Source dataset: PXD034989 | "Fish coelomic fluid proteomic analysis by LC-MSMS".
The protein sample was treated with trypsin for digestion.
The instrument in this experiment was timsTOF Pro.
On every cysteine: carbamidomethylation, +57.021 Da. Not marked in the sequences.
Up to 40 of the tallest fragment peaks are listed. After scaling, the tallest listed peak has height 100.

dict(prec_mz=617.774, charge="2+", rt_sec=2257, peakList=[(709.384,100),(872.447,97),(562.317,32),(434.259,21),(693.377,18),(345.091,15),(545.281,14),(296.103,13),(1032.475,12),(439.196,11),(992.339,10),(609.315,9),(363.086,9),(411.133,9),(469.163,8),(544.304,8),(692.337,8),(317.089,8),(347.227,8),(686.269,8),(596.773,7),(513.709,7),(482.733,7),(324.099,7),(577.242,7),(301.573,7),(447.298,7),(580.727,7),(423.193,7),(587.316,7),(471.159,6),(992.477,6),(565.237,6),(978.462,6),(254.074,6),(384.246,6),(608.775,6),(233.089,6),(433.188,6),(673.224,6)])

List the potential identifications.
1. DSCYFQSSIK [confident, 99%]

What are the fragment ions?
y3 347.23 | y4 434.26 | y5 562.32 | y6 709.38 | y7 872.45 | y8 1032.48 | b5 673.22 | y5-H2O 544.30 | int(CY-CO) 296.10 | int(CY) 324.10 | int(SCY) 411.13 | int(YFQ) 439.20

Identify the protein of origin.
C-type lectin domain family 4 member E-like (LOC113093780, A0A6P6P228, Carassius auratus), residues 106 to 115.

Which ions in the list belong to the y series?
y3, y4, y5, y6, y7 and y8.